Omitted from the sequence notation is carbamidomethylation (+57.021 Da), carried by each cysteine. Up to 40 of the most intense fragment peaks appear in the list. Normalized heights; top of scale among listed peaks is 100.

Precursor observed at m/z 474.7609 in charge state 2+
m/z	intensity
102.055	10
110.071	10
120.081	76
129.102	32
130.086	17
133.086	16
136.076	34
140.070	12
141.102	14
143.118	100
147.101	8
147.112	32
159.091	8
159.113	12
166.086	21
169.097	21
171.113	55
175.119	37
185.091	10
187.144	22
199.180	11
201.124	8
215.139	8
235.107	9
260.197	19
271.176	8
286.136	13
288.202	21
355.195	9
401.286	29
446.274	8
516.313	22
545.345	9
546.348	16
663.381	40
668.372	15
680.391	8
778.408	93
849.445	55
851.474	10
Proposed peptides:
1. VADFDILR	99%
PTMs: none
Chemical formula: C43H69N11O13
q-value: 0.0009
Residues whose order the peaks leave open: none
Annotation: 143.118: a2, 778.408: y6, 120.081: Imm-F, 849.445: y7, 171.113: b2, 663.381: y5, 175.119: y1, 401.286: y3, 516.313: y4, 288.202: y2, 286.136: b3, 271.176: y2-NH3

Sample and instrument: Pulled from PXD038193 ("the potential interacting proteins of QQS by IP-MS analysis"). The material is from Arabidopsis thaliana. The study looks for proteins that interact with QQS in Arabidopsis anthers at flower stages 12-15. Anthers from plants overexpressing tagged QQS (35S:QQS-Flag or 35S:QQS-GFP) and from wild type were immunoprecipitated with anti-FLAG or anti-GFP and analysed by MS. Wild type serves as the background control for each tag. For digestion, trypsin was used. Measured on LTQ (HCD).